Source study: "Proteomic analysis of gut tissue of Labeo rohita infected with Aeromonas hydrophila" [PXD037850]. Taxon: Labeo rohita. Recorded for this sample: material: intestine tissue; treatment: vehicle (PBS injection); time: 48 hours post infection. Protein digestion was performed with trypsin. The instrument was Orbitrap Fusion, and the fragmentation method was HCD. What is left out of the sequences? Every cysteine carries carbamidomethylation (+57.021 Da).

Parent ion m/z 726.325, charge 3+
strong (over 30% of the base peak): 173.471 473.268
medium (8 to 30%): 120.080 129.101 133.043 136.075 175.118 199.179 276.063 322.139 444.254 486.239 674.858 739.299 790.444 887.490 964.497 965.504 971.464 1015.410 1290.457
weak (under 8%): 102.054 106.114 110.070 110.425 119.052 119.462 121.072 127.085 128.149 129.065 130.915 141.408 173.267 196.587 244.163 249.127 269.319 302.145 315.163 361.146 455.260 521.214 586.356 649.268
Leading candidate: HDGQETAFECDPGFIPTQK - probable, 90%
Formula: C94H137N25O33S; Intensity explained: 37%; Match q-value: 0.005; Taxon: Labeo rohita
Annotated peaks:
473.27	y4
586.36	y5
790.44	y7
887.49	y8
444.25	y8^2
739.30	b7
1015.41	b9
1290.46	b11
129.10	y1-H2O
455.26	y4-H2O
361.15	b7-H2O^2
102.05	imm(E)
110.07	imm(H)
120.08	imm(F)
133.04	imm(C(cam))